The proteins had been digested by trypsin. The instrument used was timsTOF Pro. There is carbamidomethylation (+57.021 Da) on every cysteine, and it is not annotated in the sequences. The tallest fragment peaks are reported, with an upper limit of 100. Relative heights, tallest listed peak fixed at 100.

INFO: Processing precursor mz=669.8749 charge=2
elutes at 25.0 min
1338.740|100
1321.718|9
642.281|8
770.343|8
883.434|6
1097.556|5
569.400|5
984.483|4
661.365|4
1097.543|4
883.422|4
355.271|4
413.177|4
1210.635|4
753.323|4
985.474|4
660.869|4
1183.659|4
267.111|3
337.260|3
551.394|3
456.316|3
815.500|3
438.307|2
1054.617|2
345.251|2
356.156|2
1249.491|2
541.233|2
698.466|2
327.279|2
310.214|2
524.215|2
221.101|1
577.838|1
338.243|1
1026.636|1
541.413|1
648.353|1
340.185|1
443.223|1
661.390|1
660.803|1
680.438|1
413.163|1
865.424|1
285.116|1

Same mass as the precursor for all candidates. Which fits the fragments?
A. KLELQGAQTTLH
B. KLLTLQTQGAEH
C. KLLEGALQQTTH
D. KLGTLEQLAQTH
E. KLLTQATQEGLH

Option B. A count of matched b and y ions gives 3 for A, 15 for B, 5 for C, 3 for D and 7 for E.

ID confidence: 0.99
Fragment assignments: [(1338.740, "p+"), (642.281, "y6+"), (770.343, "y7+"), (1097.556, "y10+"), (569.400, "b5+"), (984.483, "y9+"), (661.365, "p-NH3++"), (883.422, "y8+"), (355.271, "b3+"), (413.177, "y4+"), (1210.635, "y11+"), (753.323, "y7-NH3+"), (660.869, "p-H2O++"), (1183.659, "b11+"), (267.111, "y2-H2O+"), (337.260, "b3-H2O+"), (551.394, "b5-H2O+"), (456.316, "b4+"), (438.307, "b4-H2O+"), (1054.617, "b10+"), (356.156, "y3+"), (541.233, "y5+"), (327.279, "a3+"), (524.215, "y5-NH3+"), (338.243, "b3-NH3+"), (680.438, "b6-NH3+"), (865.424, "y8-H2O+"), (285.116, "y2+")]